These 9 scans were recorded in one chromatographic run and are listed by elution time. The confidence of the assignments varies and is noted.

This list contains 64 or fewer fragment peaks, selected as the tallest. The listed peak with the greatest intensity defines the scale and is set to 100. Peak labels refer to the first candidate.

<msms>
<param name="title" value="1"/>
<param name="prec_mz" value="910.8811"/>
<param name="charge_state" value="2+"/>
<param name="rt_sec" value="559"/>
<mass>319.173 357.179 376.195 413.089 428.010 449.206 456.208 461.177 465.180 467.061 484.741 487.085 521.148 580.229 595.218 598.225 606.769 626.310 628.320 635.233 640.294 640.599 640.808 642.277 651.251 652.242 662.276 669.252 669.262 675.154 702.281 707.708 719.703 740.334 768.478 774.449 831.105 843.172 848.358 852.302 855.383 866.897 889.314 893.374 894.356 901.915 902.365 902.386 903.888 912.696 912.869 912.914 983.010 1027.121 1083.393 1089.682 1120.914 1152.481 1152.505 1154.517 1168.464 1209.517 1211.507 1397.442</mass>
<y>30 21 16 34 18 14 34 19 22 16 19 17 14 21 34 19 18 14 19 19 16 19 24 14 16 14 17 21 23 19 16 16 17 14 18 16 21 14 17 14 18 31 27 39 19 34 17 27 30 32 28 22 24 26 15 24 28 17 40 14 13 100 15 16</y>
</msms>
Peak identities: 319.173 y3 | 376.195 y4 | 740.334 y8 | 1152.505 y14 | 1209.517 y15 | 669.262 b7 | 1168.464 b14 | 595.218 b6-NH3 | 651.251 b7-H2O | 652.242 b7-NH3 | 902.365 parent-NH3(2+)
Candidate sequences:
  YGGGNYGPGGSGGSGGYGGRS | highly likely, 90%
Error: -1.8 ppm
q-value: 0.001
Order not shown by the fragments: Y1-Y6, P8-G13, G15-Y17, G19-S21

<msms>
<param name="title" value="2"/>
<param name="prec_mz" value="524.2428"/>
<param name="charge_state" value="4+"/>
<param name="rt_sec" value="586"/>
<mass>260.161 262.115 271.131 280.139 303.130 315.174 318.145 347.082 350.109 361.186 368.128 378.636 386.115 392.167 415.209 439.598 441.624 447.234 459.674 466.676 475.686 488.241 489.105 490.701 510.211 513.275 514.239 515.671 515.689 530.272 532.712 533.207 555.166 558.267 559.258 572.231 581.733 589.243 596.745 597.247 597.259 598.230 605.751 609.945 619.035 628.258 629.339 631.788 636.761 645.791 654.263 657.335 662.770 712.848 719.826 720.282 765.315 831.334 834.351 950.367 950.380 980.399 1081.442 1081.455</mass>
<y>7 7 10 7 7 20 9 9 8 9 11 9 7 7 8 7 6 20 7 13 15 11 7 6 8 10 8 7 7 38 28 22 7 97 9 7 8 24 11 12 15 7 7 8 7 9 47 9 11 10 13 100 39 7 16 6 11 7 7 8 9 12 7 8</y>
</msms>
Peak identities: 628.258 y5 | 765.315 y6 | 980.399 y8 | 490.701 y8(2+) | 1081.455 y9 | 605.751 y10(2+) | 662.770 y11(2+) | 558.267 b5 | 657.335 b6 | 532.712 y9-NH3(2+) | 596.745 y10-H2O(2+) | 597.247 y10-NH3(2+) | 654.263 y11-NH3(2+) | 629.339 a6
Candidate sequences:
  TRDGQVINETSQHHDDLE | highly likely, 90%
Error: +0.5 ppm
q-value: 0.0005
Order not shown by the fragments: T1-Q5, S11-Q12, H14-E18

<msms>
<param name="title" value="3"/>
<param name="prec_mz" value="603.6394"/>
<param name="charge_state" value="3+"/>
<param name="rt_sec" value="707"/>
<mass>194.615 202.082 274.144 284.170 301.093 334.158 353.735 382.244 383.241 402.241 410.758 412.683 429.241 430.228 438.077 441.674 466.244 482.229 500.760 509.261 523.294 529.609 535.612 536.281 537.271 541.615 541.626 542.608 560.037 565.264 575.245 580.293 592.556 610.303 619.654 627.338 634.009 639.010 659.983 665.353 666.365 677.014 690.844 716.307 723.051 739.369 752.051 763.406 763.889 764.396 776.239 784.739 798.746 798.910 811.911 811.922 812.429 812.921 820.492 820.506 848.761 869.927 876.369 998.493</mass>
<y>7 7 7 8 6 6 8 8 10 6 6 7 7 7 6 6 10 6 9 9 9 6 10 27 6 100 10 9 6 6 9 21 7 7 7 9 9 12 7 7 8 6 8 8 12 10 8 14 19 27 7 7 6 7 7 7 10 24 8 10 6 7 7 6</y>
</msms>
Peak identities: 284.170 y2 | 383.241 y3 | 353.735 y6(2+) | 382.244 y7(2+) | 820.506 y8 | 410.758 y8(2+) | 763.406 y15(2+) | 811.922 y16(2+) | 541.615 y16(3+) | 402.241 y8-NH3(2+) | 812.429 y16(2+) 13C
Candidate sequences:
  ADPNTCKGDSGGPLIVHK | highly likely, 90%
Error: +4.2 ppm
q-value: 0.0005
Order not shown by the fragments: A1-D2, N4-S10, P13-I15, H17-K18

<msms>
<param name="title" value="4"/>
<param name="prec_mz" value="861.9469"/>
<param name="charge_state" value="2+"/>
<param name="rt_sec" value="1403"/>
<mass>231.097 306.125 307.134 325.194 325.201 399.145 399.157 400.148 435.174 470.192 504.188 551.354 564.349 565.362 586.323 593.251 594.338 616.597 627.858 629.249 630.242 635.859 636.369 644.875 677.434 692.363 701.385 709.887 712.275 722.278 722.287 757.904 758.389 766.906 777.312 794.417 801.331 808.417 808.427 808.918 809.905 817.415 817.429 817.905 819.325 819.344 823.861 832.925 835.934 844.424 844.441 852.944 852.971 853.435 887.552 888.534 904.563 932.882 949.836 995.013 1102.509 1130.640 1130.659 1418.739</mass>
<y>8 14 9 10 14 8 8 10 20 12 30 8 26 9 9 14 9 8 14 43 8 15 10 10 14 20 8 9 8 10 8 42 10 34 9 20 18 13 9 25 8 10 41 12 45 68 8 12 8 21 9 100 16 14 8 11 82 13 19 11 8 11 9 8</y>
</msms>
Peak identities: 306.125 y3 | 435.174 y4 | 593.251 y6 | 722.287 y7 | 819.344 y8 | 904.563 b9 | 1130.659 b11 | 594.338 b12(2+) | 644.875 b13(2+) | 766.906 b15(2+) | 817.429 b16(2+) | 801.331 y8-H2O | 887.552 b9-NH3 | 635.859 b13-H2O(2+) | 757.904 b15-H2O(2+) | 758.389 b15-NH3(2+) | 808.417 b16-H2O(2+) | 808.918 b16-NH3(2+) | 852.944 parent-H2O(2+) | 853.435 parent-NH3(2+) | 231.097 int. TE | 629.249 int. PEGTED
Candidate sequences:
  QVLGPKPALPEGTEDTA | almost certain, 99%
Error: -2.5 ppm
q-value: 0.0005
Order not shown by the fragments: Q1-L9

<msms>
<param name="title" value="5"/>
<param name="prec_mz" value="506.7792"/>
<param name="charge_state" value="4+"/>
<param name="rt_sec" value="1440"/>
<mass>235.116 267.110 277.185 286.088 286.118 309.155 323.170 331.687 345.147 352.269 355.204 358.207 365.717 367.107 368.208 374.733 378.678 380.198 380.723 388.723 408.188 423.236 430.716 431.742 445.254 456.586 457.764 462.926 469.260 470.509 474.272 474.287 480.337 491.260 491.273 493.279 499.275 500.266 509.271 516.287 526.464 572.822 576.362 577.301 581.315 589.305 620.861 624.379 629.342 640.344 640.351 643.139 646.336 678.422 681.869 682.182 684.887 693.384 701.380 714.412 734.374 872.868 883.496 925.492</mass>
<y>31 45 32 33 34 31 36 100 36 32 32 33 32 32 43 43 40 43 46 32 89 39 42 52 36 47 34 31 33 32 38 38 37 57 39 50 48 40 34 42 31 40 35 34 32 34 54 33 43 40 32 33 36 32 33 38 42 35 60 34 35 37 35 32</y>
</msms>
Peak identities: 577.301 y5 | 388.723 y7(2+) | 681.869 y13(2+) | 331.687 b6(2+) | 431.742 b8(2+) | 701.380 y14-H2O(2+) | 491.260 b4-NH3 | 323.170 b6-NH3(2+) | 423.236 b8-NH3(2+)
Candidate sequences:
  KIEHPGLSIGDTAKKLGEM | about even, 60%

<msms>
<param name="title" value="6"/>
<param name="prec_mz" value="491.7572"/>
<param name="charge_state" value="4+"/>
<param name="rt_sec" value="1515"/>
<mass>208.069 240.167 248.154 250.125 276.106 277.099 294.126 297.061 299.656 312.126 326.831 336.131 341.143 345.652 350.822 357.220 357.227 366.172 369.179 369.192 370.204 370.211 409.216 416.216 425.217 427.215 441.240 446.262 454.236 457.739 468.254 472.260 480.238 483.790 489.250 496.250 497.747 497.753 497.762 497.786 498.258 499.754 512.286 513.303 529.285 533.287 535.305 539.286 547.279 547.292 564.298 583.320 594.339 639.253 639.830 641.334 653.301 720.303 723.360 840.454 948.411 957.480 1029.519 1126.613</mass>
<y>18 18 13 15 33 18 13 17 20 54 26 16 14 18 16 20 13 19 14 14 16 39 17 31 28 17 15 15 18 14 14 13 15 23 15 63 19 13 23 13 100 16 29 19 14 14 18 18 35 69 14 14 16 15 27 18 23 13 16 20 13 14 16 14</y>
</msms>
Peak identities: 370.211 y3 | 441.240 y4 | 512.286 y5 | 1126.613 y10 | 312.126 b3 | 425.217 b4 | 496.250 b5 | 497.753 b9(2+) | 547.292 b10(2+) | 427.215 y8-H2O(2+) | 489.250 b9-NH3(2+) | 468.254 a5
Candidate sequences:
  SSHIANVERVPFDAATLH | almost certain, 99%
Error: +4.3 ppm
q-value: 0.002
Order not shown by the fragments: S1-H3, N6-E8, P11-D13, T16-H18

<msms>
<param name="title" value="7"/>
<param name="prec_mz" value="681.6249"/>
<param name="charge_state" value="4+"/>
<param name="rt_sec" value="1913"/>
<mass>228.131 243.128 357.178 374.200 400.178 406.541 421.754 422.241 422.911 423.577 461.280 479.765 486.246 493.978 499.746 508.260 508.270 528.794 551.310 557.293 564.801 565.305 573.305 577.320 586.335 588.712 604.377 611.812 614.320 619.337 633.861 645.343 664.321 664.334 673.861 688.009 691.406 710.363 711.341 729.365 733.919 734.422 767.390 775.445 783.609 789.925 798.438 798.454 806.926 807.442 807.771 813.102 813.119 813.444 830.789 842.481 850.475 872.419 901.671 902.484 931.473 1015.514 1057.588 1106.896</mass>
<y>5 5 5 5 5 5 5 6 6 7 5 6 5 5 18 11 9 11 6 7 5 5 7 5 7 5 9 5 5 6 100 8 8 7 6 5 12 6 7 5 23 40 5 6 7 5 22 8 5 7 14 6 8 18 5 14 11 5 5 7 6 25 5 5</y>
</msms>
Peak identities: 604.377 y5 | 842.481 y7 | 528.794 y9(2+) | 633.861 y11(2+) | 422.911 y11(3+) | 733.919 y13(2+) | 798.438 y14(2+) | 850.475 y22(3+) | 1015.514 b9 | 508.260 b9(2+) | 564.801 b10(2+) | 789.925 y14-NH3(2+) | 499.746 b9-NH3(2+) | 664.334 b12-NH3(2+) | 357.178 int. NLE | 565.305 b10(2+) 13C | 734.422 y13(2+) 13C
Candidate sequences:
  SSLNLRETNLESLPLVDTHSKRTL | highly likely, 90%
Error: +3.4 ppm
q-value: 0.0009
Order not shown by the fragments: L3-N9, S12-L13, P14-L15, V16-D17, T18-H19, S20-L24

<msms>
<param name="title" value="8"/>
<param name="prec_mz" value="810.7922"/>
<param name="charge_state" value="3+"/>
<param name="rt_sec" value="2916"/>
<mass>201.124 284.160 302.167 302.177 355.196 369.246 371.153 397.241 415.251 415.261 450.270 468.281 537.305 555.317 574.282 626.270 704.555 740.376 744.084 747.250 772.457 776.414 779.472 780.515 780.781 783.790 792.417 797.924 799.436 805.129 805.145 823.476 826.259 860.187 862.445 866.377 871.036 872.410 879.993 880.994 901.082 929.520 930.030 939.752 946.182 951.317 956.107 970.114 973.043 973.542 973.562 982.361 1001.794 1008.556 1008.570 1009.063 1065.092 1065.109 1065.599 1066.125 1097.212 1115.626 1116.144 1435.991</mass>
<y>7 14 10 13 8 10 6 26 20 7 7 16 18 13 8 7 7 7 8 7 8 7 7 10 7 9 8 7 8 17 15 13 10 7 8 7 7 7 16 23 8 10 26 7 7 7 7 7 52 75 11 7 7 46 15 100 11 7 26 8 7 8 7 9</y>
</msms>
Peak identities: 772.457 y13(2+) | 879.993 y15(2+) | 929.520 y16(2+) | 973.043 y17(2+) | 1008.556 y18(2+) | 1065.109 y19(2+) | 1115.626 y20(2+) | 744.084 y20(3+) | 201.124 b2 | 302.167 b3 | 415.251 b4 | 284.160 b3-H2O | 397.241 b4-H2O | 468.281 b5-H2O | 555.317 b6-H2O | 805.129 parent-NH3(3+) | 973.542 y17(2+) 13C | 1009.063 y18(2+) 13C
Candidate sequences:
  SLTLASVNTDFAFSLYKKLALK | highly likely, 90%
Error: -0.9 ppm
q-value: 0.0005
Order not shown by the fragments: S1-L2, N8-T9, D10-K22

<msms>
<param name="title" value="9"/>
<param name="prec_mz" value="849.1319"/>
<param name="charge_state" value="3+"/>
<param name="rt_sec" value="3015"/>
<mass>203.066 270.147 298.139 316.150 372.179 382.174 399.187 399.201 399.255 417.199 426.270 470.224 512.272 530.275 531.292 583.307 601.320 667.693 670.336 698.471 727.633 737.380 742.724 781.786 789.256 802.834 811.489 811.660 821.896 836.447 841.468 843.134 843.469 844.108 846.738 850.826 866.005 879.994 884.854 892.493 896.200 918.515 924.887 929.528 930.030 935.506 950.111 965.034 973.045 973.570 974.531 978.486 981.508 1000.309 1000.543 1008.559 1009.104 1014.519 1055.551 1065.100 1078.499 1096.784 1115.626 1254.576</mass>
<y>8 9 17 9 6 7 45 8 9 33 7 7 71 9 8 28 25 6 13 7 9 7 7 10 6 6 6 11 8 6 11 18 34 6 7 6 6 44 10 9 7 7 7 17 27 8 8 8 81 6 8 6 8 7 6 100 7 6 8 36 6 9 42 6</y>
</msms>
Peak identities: 879.994 y15(2+) | 929.528 y16(2+) | 973.045 y17(2+) | 1008.559 y18(2+) | 1065.100 y19(2+) | 1115.626 y20(2+) | 781.786 y21(3+) | 203.066 b2 | 316.150 b3 | 417.199 b4 | 601.320 b6 | 298.139 b3-H2O | 399.187 b4-H2O | 512.272 b5-H2O | 583.307 b6-H2O | 670.336 b7-H2O | 978.486 b18-H2O(2+) | 843.134 parent-H2O(3+) | 843.469 parent-H2O(3+) 13C | 930.030 y16(2+) 13C
Candidate sequences:
  DSLTLASVNTDFAFSLYKKLALK | highly likely, 90%
Error: -4.0 ppm
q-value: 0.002
Order not shown by the fragments: D1-S2, N9-K23

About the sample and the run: Source organism: Mus musculus. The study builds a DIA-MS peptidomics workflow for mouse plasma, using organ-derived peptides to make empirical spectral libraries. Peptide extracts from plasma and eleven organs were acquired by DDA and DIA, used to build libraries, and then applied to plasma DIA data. Conditions of this sample: material: plasma; extract: endogenous peptide extract. Prep note: protease digestion skipped. Instrument used: timsTOF HT.